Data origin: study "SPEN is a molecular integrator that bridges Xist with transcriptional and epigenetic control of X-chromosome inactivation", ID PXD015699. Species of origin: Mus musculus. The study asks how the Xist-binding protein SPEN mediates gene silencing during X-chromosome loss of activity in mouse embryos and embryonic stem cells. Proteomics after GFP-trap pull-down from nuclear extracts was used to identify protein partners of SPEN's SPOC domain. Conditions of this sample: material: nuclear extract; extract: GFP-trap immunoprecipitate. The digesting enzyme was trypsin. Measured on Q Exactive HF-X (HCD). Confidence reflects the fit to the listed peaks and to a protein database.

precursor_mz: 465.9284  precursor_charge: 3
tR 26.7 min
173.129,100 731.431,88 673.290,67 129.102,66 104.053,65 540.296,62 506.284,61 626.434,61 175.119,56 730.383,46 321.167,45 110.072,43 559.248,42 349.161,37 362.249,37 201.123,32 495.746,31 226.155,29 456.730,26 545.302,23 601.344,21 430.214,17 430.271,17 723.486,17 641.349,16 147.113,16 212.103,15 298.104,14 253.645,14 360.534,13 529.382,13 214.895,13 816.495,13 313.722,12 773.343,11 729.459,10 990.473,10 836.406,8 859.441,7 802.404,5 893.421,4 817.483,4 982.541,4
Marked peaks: 175.119 [y1+]; 313.722 [y5++]; 362.249 [y6++]; 529.382 [y4+]; 559.248 [b5+]; 626.434 [y5+]; 673.290 [b6+]; 723.486 [y6+]
Best candidate: RESGENPPLKLR (confidence 90%)
Mods: none
Elemental formula: C59H102N20O19
Calculated monoisotopic mass: 1394.7630 Da
Mass error: +0.3 ppm
Explained intensity: 24%
Bonds covered: 5 of 11
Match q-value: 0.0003
Protein match: Chromosome-associated kinesin KIF4 (Kif4, P33174)
Observed mass: 1394.763 Da
Order taken from the database: R1-E5, L9-L11